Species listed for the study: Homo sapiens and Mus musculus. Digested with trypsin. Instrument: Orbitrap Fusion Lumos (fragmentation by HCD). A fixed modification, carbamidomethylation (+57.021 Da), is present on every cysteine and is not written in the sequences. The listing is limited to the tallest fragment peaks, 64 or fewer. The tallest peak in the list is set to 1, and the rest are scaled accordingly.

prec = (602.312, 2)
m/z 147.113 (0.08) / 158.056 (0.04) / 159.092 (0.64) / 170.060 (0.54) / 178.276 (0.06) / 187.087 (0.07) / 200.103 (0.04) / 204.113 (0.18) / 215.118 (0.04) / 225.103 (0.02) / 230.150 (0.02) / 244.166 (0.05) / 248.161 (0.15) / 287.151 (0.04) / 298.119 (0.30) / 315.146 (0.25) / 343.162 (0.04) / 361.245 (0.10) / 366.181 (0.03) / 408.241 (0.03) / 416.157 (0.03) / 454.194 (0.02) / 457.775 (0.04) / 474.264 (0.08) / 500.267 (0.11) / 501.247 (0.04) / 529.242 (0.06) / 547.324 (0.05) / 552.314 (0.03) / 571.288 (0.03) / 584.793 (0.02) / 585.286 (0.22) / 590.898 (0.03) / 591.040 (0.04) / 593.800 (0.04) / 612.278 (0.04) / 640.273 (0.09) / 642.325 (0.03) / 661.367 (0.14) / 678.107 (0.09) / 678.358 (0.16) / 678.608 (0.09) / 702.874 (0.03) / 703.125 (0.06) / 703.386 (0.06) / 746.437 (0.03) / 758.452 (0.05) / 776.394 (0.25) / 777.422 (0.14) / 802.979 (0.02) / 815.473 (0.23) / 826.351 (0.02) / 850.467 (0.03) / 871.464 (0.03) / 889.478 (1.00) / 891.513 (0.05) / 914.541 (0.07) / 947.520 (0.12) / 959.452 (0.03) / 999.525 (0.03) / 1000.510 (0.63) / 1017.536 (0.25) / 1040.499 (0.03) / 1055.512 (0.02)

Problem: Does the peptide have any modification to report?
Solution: Nope.

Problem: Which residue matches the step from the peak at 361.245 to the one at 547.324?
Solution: Gap 186.079: tryptophan (W), residue mass 186.079.

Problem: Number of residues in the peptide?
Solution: 9 residues long.

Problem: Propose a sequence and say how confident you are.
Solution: WQLDNWLTK, 0.99

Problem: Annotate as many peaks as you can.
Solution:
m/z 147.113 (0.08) y1 / 158.056 (0.04) unassigned / 159.092 (0.64) imm. W / 170.060 (0.54) unassigned / 178.276 (0.06) unassigned / 187.087 (0.07) unassigned / 200.103 (0.04) unassigned / 204.113 (0.18) unassigned / 215.118 (0.04) unassigned / 225.103 (0.02) unassigned / 230.150 (0.02) y2-18 / 244.166 (0.05) unassigned / 248.161 (0.15) y2 / 287.151 (0.04) a2 / 298.119 (0.30) b2-17 / 315.146 (0.25) b2 / 343.162 (0.04) internal-LDN / 361.245 (0.10) y3 / 366.181 (0.03) unassigned / 408.241 (0.03) unassigned / 416.157 (0.03) internal-DNW / 454.194 (0.02) unassigned / 457.775 (0.04) unassigned / 474.264 (0.08) unassigned / 500.267 (0.11) y8-18^2 / 501.247 (0.04) unassigned / 529.242 (0.06) internal-LDNW / 547.324 (0.05) y4 / 552.314 (0.03) unassigned / 571.288 (0.03) unassigned / 584.793 (0.02) unassigned / 585.286 (0.22) unassigned / 590.898 (0.03) unassigned / 591.040 (0.04) unassigned / 593.800 (0.04) precursor-17^2 / 612.278 (0.04) unassigned / 640.273 (0.09) b5-17 / 642.325 (0.03) unassigned / 661.367 (0.14) y5 / 678.107 (0.09) unassigned / 678.358 (0.16) unassigned / 678.608 (0.09) unassigned / 702.874 (0.03) unassigned / 703.125 (0.06) unassigned / 703.386 (0.06) unassigned / 746.437 (0.03) unassigned / 758.452 (0.05) unassigned / 776.394 (0.25) y6 / 777.422 (0.14) unassigned / 802.979 (0.02) unassigned / 815.473 (0.23) unassigned / 826.351 (0.02) b6-17 / 850.467 (0.03) unassigned / 871.464 (0.03) y7-18 / 889.478 (1.00) y7 / 891.513 (0.05) unassigned / 914.541 (0.07) unassigned / 947.520 (0.12) unassigned / 959.452 (0.03) unassigned / 999.525 (0.03) y8-18 / 1000.510 (0.63) y8-17 / 1017.536 (0.25) y8 / 1040.499 (0.03) unassigned / 1055.512 (0.02) unassigned

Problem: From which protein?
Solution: AF4/FMR2 family member 1 (AFF1, P51825, Homo sapiens), residues 513 to 521; it is shared, with other genes numbering 1.